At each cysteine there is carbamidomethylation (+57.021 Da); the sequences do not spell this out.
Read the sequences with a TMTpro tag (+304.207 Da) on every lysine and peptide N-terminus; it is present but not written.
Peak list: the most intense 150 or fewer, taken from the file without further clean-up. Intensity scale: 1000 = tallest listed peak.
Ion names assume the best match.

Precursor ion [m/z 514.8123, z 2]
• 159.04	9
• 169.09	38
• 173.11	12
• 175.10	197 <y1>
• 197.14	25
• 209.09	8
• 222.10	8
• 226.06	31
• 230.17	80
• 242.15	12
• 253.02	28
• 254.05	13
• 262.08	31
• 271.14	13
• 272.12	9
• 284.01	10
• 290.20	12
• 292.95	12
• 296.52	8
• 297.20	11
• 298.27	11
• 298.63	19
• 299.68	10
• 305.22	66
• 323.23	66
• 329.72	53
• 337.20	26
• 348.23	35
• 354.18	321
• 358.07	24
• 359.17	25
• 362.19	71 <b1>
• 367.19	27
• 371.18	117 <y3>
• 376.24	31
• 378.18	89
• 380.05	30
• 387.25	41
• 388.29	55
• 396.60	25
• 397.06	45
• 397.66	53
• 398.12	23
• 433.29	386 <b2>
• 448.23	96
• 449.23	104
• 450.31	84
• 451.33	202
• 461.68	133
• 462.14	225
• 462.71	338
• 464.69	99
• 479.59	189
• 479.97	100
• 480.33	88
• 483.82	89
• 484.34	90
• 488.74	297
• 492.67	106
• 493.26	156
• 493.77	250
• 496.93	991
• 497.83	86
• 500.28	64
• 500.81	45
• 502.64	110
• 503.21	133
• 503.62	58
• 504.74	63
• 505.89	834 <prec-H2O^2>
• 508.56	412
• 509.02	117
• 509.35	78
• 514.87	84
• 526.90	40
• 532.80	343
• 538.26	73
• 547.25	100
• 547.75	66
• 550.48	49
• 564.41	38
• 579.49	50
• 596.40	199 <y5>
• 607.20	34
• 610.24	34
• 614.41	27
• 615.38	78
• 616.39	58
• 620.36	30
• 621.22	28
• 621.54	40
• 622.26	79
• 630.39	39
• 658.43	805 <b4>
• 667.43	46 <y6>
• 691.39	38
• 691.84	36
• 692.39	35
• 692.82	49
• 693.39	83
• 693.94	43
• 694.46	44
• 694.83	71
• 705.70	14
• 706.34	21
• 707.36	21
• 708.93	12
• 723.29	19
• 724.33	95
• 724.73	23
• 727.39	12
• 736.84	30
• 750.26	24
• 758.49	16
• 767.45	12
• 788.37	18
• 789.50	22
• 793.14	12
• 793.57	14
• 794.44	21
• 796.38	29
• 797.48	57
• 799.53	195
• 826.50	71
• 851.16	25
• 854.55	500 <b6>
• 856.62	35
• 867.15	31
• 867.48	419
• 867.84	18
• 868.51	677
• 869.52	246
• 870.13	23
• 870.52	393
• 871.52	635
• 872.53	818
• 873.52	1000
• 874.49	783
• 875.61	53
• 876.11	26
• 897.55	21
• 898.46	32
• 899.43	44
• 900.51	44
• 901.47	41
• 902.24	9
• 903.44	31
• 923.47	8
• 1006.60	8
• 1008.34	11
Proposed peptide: GAPQPVR 80%

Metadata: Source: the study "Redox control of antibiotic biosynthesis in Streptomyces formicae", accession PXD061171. In terms of species, the sample is from Streptomyces formicae. Experimental condition: material: whole-cell biomass; medium: SFM agar; time: 5 days growth. Proteolytic enzyme: trypsin. Tandem mass spectra were obtained on Orbitrap Eclipse by means of CID fragmentation. Fragment m/z values are accurate only to about 0.5.